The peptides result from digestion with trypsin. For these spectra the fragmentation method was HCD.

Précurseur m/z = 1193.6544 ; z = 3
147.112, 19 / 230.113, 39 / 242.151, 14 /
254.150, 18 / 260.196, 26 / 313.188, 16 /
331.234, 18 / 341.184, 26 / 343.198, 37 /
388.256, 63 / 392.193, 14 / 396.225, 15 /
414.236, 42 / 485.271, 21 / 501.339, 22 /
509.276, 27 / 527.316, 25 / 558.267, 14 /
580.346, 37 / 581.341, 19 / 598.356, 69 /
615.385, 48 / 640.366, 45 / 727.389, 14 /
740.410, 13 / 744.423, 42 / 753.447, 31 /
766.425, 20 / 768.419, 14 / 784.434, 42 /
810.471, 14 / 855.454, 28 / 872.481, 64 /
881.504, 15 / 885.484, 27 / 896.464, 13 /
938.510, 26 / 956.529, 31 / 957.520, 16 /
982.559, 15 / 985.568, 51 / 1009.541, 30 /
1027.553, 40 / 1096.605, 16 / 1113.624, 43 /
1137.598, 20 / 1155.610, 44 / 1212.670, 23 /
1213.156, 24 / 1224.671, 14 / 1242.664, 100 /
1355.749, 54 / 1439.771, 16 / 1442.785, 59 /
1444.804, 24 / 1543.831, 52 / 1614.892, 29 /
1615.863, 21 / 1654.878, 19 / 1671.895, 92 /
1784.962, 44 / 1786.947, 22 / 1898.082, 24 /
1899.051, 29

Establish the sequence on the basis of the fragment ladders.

Precursor (3+) at m/z 1193.6544: neutral mass 3577.941 Da.

y series (read from the C-terminus; start 19.018, water plus a proton):
y1 147.112: +128.094 = K
y2 260.196: +113.084 = L/I
y3 331.234: +71.038 = A
y4 388.256: +57.022 = G
y5 501.339: +113.083 = L/I
y6 615.385: +114.046 = N
y7 744.423: +129.038 = E
y8 872.481: +128.058 = Q
y9 985.568: +113.087 = L/I
y10 1113.624: +128.056 = Q
y11 1242.664: +129.040 = E
y12 1355.749: +113.085 = L/I
y13 1442.785: +87.036 = S
y14 1543.831: +101.046 = T
y? 1671.895: +128.064 = a gap that could be Q, or A + G
y? 1784.962: +113.067 = L/I
From the last y ion to the intact peptide (MH+): 1793.99 = a gap, left open

b ladder from the N-terminus, baseline proton = 1.007:
b2 230.113: +229.106 = a gap that could be Q + T
b3 343.198: +113.085 = L/I
b4 414.236: +71.038 = A
b5 527.316: +113.080 = L/I
b6 598.356: +71.040 = A
b7 784.434: +186.078 = W
b8 885.484: +101.050 = T
b9 956.529: +71.045 = A
b10 1027.553: +71.024 = A
b11 1155.610: +128.057 = Q

The complement of y 1784.962 lies 639.38 from b 1155.610: a gap, left open

Reading, N- to C-terminus: <gap 229.106>LALAWTAAQ<gap 639.38>L<gap 128.064>TSLEQLQENLGALK (unresolved stretches are given as masses). I and L are not distinguished.

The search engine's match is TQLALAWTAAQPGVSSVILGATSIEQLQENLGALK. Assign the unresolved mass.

TQ weighs 229.106, for the gap of 229.106.
PGVSSVI weighs 639.359, for the gap of 639.38.
GA weighs 128.059, for the gap of 128.064.
The whole peptide comes to 3577.936 Da, against 3577.941 measured.

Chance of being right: 99%
Interpreted peaks:
| m/z | ion |
|---|---|
| 147.112 | y1 |
| 230.113 | b2 |
| 242.151 | internal QL |
| 254.150 | internal PGV |
| 260.196 | y2 |
| 313.188 | internal QLA |
| 331.234 | y3 |
| 341.184 | internal PGVS |
| 343.198 | b3 |
| 388.256 | y4 |
| 396.225 | b4-H2O |
| 414.236 | b4 |
| 501.339 | y5 |
| 527.316 | b5 |
| 580.346 | b6-H2O |
| 598.356 | b6 |
| 615.385 | y6 |
| 727.389 | y7-NH3 |
| 744.423 | y7 |
| 766.425 | b7-H2O |
| 784.434 | b7 |
| 855.454 | y8-NH3 |
| 872.481 | y8 |
| 885.484 | b8 |
| 938.510 | b9-H2O |
| 956.529 | b9 |
| 985.568 | y9 |
| 1009.541 | b10-H2O |
| 1027.553 | b10 |
| 1096.605 | y10-NH3 |
| 1113.624 | y10 |
| 1137.598 | b11-H2O |
| 1155.610 | b11 |
| 1212.670 | y24++ |
| 1224.671 | y11-H2O |
| 1242.664 | y11 |
| 1355.749 | y12 |
| 1442.785 | y13 |
| 1543.831 | y14 |
| 1654.878 | y16-NH3 |
| 1671.895 | y16 |
| 1784.962 | y17 |